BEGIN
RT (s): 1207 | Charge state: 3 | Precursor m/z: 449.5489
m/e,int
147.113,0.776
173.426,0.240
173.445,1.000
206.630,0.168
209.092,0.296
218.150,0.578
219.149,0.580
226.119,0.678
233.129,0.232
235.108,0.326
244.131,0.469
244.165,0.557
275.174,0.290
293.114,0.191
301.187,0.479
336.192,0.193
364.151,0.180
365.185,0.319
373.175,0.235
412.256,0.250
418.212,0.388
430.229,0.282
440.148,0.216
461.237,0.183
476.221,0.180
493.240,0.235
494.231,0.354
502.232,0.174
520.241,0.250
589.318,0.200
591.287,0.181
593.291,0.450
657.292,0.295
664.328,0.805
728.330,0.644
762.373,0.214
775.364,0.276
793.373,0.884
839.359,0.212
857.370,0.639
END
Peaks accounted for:
y1+ +K: 147.113
y2+ +A: 218.150
y3+ +M[Oxidation]: 365.185
y4+ +E: 494.231
y5+ +Y: 657.292
y6+ +A: 728.330
y7+ +E: 857.370
y8++ +K: 493.240
y3-CH4SO+: 301.187
y4-CH4SO+: 430.229
y4-H2O+: 476.221
y5-CH4SO+: 593.291
y6-CH4SO+: 664.328
y7-CH4SO+: 793.373
y7-H2O+: 839.359
y8-CH4SO++: 461.237
a2+: 219.149
int EAY: 364.151
int DKE: 373.175
int YEM[Oxidation]: 440.148
int FDKE: 520.241
Proposed sequence: VFDKEAYEM[Oxidation]AK [confident]
Modified residues: oxidation on M9; Backbone bonds with an ion: 8 of 10; Precursor neutral mass: 1345.625 Da; Order not shown by the fragments: V1-D3

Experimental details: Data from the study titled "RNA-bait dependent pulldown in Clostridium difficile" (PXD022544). The specimen is from Clostridioides difficile 630. RNA-binding proteins of Clostridium difficile strain 630 were captured from cell lysate with biotinylated bait RNAs on streptavidin beads and identified by mass spectrometry. Sample conditions: strain: 630; material: cell lysate; extract: RNA-bait pull-down eluate (streptavidin beads). Proteins were digested with trypsin. Instrument: Orbitrap Fusion; fragmentation: HCD.